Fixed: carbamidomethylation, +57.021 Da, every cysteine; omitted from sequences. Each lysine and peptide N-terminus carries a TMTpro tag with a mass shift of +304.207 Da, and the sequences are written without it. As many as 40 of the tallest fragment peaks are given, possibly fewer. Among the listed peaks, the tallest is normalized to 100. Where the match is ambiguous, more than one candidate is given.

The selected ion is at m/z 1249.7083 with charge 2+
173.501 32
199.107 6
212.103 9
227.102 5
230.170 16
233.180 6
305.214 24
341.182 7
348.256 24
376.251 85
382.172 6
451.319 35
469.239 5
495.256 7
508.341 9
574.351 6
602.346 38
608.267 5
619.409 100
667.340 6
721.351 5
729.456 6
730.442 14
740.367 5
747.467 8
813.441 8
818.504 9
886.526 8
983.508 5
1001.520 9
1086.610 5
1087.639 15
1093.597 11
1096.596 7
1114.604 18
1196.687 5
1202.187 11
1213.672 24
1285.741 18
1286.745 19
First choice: APEPNSTLVPTPTAAQPAK
Chance of being right: 99%
Molecular formula: C99[13C]14H186N24[15N]4O34; Calculated mass: 2497.4037 Da; Bonds covered: 11 of 18; Taxon: Rattus norvegicus; Neutral mass: 2497.402 Da; Order taken from the database: P2-E3, P4-N5, S6-T7, P10-T11, P12-A14, P17-A18
Peak labels:
- internal PT, 199.107
- internal PN, 212.103
- internal PE, 227.102
- tag ion, 305.214
- internal PTAA, 341.182
- a1, 348.256
- b1, 376.251
- y1, 451.319
- internal PTAAQ, 469.239
- a3, 574.351
- b3, 602.346
- y3, 619.409
- y4-H2O, 729.456
- y4-NH3, 730.442
- y4, 747.467
- b5, 813.441
- y5, 818.504
- b7-H2O, 983.508
- b7, 1001.520
- a8, 1086.610
- y8, 1087.639
- b8-H2O, 1096.596
- b8, 1114.604
- b9, 1213.672
- y10, 1285.741
- y10 isotope, 1286.745

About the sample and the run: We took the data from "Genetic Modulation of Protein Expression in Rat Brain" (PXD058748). The material is from Rattus norvegicus. Proteins were subjected to digestion with trypsin. The spectra come from Orbitrap Fusion, and fragmentation was by HCD.